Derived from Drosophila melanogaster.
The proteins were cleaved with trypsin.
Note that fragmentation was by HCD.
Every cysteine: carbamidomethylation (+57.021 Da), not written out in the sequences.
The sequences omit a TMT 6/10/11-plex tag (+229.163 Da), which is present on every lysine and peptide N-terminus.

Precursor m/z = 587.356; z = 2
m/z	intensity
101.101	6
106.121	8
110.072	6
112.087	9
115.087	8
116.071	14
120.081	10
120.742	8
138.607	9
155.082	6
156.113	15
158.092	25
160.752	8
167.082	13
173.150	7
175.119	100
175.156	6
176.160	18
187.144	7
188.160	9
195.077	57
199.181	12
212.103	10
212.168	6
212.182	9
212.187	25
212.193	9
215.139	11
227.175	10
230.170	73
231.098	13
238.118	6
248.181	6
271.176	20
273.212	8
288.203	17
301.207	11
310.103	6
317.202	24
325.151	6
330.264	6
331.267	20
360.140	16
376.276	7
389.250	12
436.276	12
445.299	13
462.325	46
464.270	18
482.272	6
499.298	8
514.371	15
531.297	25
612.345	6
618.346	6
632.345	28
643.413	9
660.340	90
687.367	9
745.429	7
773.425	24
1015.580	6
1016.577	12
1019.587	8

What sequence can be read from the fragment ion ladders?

Charge 2+ and m/z 587.356 put the neutral mass of the precursor at 1172.697 Da.

The y ions, taken from the C-terminus, build up from water plus a proton (19.018):
y1 175.119: +156.101 = R
y2 288.203: +113.084 = L/I
y4 514.371: +226.168 = maybe L/I + L/I
y5 643.413: +129.042 = E
Whole peptide (MH+) minus the last y ion: 530.29 = unidentified residues

b series, read from the N-terminus, beginning at a proton (1.007):
b1 301.207: +300.200 = A with the terminal +229.16
b3 531.297: +230.090 = maybe E + T, or M + V; order not shown
b4 660.340: +129.043 = E
b5 773.425: +113.085 = L/I
From the final b ion to the whole peptide (MH+ minus water): 382.27 = unidentified residues

Given the precursor mass, the b ion at 773.425 and the y ion at 288.203 break bonds that are 113.08 apart: L/I

Partial sequence: A[230.090]ELLLR. I and L are not distinguished.

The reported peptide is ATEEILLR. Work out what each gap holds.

230.090 Da is TE, whose residues add up to 230.090.
Calculated mass 1172.697 Da; observed 1172.697 Da.

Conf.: very high, 99%
Ion assignments:
y1: 175.119
y2: 288.203
y4: 514.371
y5: 643.413
b1: 301.207
b3: 531.297
b4: 660.340
b5: 773.425
y1-NH3: 158.092
y2-NH3: 271.176
a1: 273.212
a4: 632.345
a5: 745.429
int(TEE): 360.140
imm R-NH3: 112.087
whole tag: 230.170